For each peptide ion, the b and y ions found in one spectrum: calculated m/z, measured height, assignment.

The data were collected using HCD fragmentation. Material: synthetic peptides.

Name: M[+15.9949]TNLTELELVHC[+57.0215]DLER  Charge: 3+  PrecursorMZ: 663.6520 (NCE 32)
peak 175.119 / 240 <y1+>
peak 249.090 / 410 <b2+>
peak 363.133 / 130 <b3+>
peak 415.185 / 280 <y6++>
peak 417.246 / 230 <y3+>
peak 464.719 / 80 <y7++>
peak 476.217 / 100 <b4+>
peak 521.261 / 210 <y8++>
peak 532.273 / 120 <y4+>
peak 585.782 / 120 <y9++>
peak 642.324 / 440 <y10++>
peak 692.303 / 430 <y5+>
peak 706.846 / 310 <y11++>
peak 757.369 / 719 <y12++>
peak 813.911 / 270 <y13++>
peak 829.362 / 999 <y6+>
peak 870.933 / 230 <y14++>
peak 921.457 / 80 <y15++>
peak 928.431 / 410 <y7+>
peak 1041.515 / 290 <y8+>
peak 1170.557 / 190 <y9+>
peak 1283.641 / 140 <y10+>
peak 1412.684 / 60 <y11+>
peak 1513.732 / 80 <y12+>

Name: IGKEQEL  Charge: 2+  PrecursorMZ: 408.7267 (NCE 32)
peak 132.102 / 410 <y1+>
peak 171.113 / 90 <b2+>
peak 261.145 / 40 <y2+>
peak 299.208 / 40 <b3+>
peak 389.203 / 80 <y3+>
peak 428.250 / 100 <b4+>
peak 518.246 / 30 <y4+>
peak 556.309 / 140 <b5+>
peak 646.341 / 110 <y5+>
peak 685.352 / 250 <b6+>
peak 703.362 / 999 <y6+>

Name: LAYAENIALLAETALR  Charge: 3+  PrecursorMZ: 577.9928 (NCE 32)
peak 175.119 / 170 <y1+>
peak 185.128 / 230 <b2+>
peak 359.240 / 140 <y3+>
peak 460.288 / 280 <y4+>
peak 589.330 / 549 <y5+>
peak 660.367 / 999 <y6+>
peak 662.314 / 270 <b6+>
peak 773.452 / 549 <y7+>
peak 775.398 / 190 <b7+>
peak 846.436 / 240 <b8+>
peak 886.536 / 420 <y8+>
peak 959.520 / 140 <b9+>

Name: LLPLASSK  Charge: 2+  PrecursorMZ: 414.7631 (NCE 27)
peak 147.113 / 20 <y1+>
peak 227.175 / 180 <b2+>
peak 234.145 / 20 <y2+>
peak 301.679 / 999 <y6++>
peak 321.177 / 60 <y3+>
peak 358.221 / 10 <y7++>
peak 392.214 / 180 <y4+>
peak 505.298 / 110 <y5+>
peak 602.351 / 989 <y6+>
peak 715.435 / 20 <y7+>

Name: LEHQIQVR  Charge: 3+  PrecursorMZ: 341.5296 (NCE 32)
peak 175.119 / 539 <y1+>
peak 243.134 / 30 <b2+>
peak 274.187 / 450 <y2+>
peak 380.193 / 280 <b3+>
peak 390.727 / 230 <y6++>
peak 402.246 / 649 <y3+>
peak 508.251 / 140 <b4+>
peak 515.330 / 579 <y4+>
peak 643.389 / 999 <y5+>

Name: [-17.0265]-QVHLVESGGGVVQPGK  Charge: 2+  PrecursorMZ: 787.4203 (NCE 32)
peak 147.113 / 120 <y1+>
peak 204.134 / 180 <y2+>
peak 301.187 / 999 <y3+>
peak 348.167 / 869 <b3+>
peak 429.246 / 110 <y4+>
peak 461.251 / 669 <b4+>
peak 528.314 / 40 <y5+>
peak 560.319 / 310 <b5+>
peak 682.370 / 40 <y14++>
peak 684.404 / 10 <y7+>
peak 689.362 / 210 <b6+>
peak 741.425 / 30 <y8+>
peak 776.394 / 60 <b7+>
peak 798.447 / 80 <y9+>
peak 833.415 / 30 <b8+>
peak 885.479 / 110 <y10+>
peak 890.437 / 50 <b9+>
peak 947.458 / 200 <b10+>
peak 1014.521 / 190 <y11+>
peak 1046.526 / 180 <b11+>
peak 1113.590 / 150 <y12+>
peak 1145.595 / 110 <b12+>
peak 1226.674 / 60 <y13+>
peak 1273.654 / 100 <b13+>

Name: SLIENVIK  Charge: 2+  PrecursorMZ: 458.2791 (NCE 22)
peak 147.113 / 40 <y1+>
peak 201.123 / 410 <b2+>
peak 260.197 / 20 <y2+>
peak 314.207 / 50 <b3+>
peak 358.221 / 170 <y6++>
peak 414.763 / 40 <y7++>
peak 473.308 / 40 <y4+>
peak 602.351 / 270 <y5+>
peak 656.361 / 20 <b6+>
peak 715.435 / 999 <y6+>

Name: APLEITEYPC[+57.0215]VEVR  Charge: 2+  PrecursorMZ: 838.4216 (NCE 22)
peak 169.097 / 60 <b2+>
peak 175.119 / 80 <y1+>
peak 274.187 / 80 <y2+>
peak 282.181 / 100 <b3+>
peak 403.230 / 110 <y3+>
peak 411.224 / 380 <b4+>
peak 502.298 / 30 <y4+>
peak 524.308 / 490 <b5+>
peak 625.356 / 170 <b6+>
peak 662.329 / 30 <y5+>
peak 697.835 / 10 <y11++>
peak 754.398 / 390 <b7+>
peak 759.382 / 999 <y6+>
peak 802.903 / 150 <y13++>
peak 917.461 / 500 <b8+>
peak 922.445 / 629 <y7+>
peak 1014.514 / 10 <b9+>
peak 1051.488 / 310 <y8+>
peak 1152.535 / 709 <y9+>
peak 1265.620 / 280 <y10+>
peak 1273.613 / 50 <b11+>
peak 1394.662 / 100 <y11+>
peak 1402.656 / 30 <b12+>
peak 1507.746 / 40 <y12+>

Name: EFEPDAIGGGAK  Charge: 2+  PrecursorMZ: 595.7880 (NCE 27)
peak 147.113 / 10 <y1+>
peak 277.118 / 160 <b2+>
peak 332.193 / 30 <y4+>
peak 389.214 / 300 <y5+>
peak 393.211 / 689 <y9++>
peak 406.161 / 60 <b3+>
peak 502.298 / 110 <y6+>
peak 573.336 / 110 <y7+>
peak 688.362 / 90 <y8+>
peak 785.415 / 999 <y9+>
peak 914.458 / 160 <y10+>

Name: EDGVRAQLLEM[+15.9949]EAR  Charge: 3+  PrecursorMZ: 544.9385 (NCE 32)
peak 175.119 / 110 <y1+>
peak 245.077 / 50 <b2+>
peak 246.156 / 290 <y2+>
peak 261.621 / 30 <y4++>
peak 302.098 / 10 <b3+>
peak 326.142 / 30 <y5++>
peak 375.199 / 210 <y3+>
peak 378.685 / 30 <b7++>
peak 382.684 / 70 <y6++>
peak 435.227 / 30 <b8++>
peak 522.234 / 450 <y4+>
peak 557.268 / 10 <b5+>
peak 616.824 / 110 <y10++>
peak 651.277 / 999 <y5+>
peak 666.359 / 40 <y11++>
peak 694.869 / 420 <y12++>
peak 752.383 / 140 <y13++>
peak 756.363 / 190 <b7+>
peak 764.361 / 350 <y6+>
peak 869.448 / 200 <b8+>
peak 877.445 / 80 <y7+>
peak 982.532 / 40 <b9+>
peak 1076.541 / 10 <y9+>
peak 1111.574 / 10 <b10+>

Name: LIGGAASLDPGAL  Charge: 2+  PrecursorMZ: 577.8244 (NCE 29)
peak 132.102 / 519 <y1+>
peak 203.139 / 220 <y2+>
peak 227.175 / 220 <b2+>
peak 260.160 / 50 <y3+>
peak 284.197 / 40 <b3+>
peak 341.218 / 20 <b4+>
peak 357.213 / 999 <y4+>
peak 412.255 / 80 <b5+>
peak 472.240 / 140 <y5+>
peak 483.293 / 160 <b6+>
peak 570.325 / 180 <b7+>
peak 672.356 / 10 <y7+>
peak 683.409 / 120 <b8+>
peak 798.436 / 559 <b9+>
peak 895.488 / 20 <b10+>
peak 928.473 / 10 <y11+>
peak 952.510 / 330 <b11+>
peak 1023.547 / 190 <b12+>
peak 1041.557 / 10 <y12+>

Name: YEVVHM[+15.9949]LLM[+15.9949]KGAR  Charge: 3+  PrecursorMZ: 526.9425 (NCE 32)
peak 175.119 / 232 <y1+>
peak 246.156 / 29 <y2+>
peak 289.658 / 43 <y5++>
peak 293.113 / 999 <b2+>
peak 303.178 / 203 <y3+>
peak 314.658 / 14 <b5++>
peak 388.176 / 43 <b6++>
peak 392.182 / 203 <b3+>
peak 431.272 / 159 <y4+>
peak 476.259 / 130 <y8++>
peak 491.250 / 29 <b4+>
peak 544.789 / 739 <y9++>
peak 578.308 / 174 <y5+>
peak 594.323 / 376 <y10++>
peak 628.309 / 29 <b5+>
peak 643.857 / 521 <y11++>
peak 691.392 / 116 <y6+>
peak 708.379 / 246 <y12++>
peak 775.344 / 43 <b6+>
peak 804.476 / 145 <y7+>
peak 951.511 / 87 <y8+>
peak 1088.570 / 14 <y9+>

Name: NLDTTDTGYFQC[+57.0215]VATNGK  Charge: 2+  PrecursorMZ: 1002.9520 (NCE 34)
peak 147.113 / 100 <y1+>
peak 204.134 / 450 <y2+>
peak 228.134 / 859 <b2+>
peak 318.177 / 480 <y3+>
peak 343.161 / 340 <b3+>
peak 419.225 / 689 <y4+>
peak 490.262 / 999 <y5+>
peak 545.257 / 40 <b5+>
peak 589.330 / 320 <y6+>
peak 660.284 / 40 <b6+>
peak 749.361 / 500 <y7+>
peak 761.331 / 50 <b7+>
peak 818.353 / 20 <b8+>
peak 877.420 / 220 <y8+>
peak 981.416 / 40 <b9+>
peak 1024.488 / 400 <y9+>
peak 1187.551 / 130 <y10+>
peak 1244.573 / 300 <y11+>
peak 1345.620 / 190 <y12+>
peak 1460.647 / 160 <y13+>
peak 1561.695 / 90 <y14+>
peak 1662.743 / 50 <y15+>

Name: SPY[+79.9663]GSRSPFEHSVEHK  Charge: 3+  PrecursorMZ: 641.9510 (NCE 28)
peak 147.113 / 666 <y1+>
peak 185.092 / 140 <b2+>
peak 284.172 / 631 <y2+>
peak 368.690 / 263 <y6++>
peak 530.218 / 105 <b9++>
peak 594.740 / 333 <b10++>
peak 663.269 / 403 <b11++>
peak 706.785 / 140 <b12++>
peak 728.276 / 88 <b6+>
peak 736.374 / 281 <y6+>
peak 748.866 / 456 <y13++>
peak 756.319 / 88 <b13++>
peak 820.841 / 999 <b14++>
peak 865.416 / 228 <y7+>
peak 870.380 / 596 <y14++>
peak 889.370 / 666 <b15++>
peak 1059.430 / 88 <b9+>
peak 1188.472 / 403 <b10+>